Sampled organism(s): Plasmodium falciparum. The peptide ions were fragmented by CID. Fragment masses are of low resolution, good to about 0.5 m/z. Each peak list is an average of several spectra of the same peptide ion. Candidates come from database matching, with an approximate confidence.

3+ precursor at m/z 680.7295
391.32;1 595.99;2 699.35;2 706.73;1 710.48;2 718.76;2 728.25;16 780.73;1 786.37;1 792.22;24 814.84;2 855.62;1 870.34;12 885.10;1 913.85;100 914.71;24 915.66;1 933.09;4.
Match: TISGVQGPLVIIEDVKFPK, probability 0.90
Mods: none
Elemental formula: C95H158N22O27
Calculated mass: 2039.1667 Da
Backbone bonds with an ion: 4 of 18
Order taken from the database: T1-I2, G4-V5, G7-K19
Peak labels: 913.85 -> y17 2+, 792.22 -> y14 2+, 728.25 -> y13 2+, 870.34 -> y16 2+, 718.76 -> y13-H2O 2+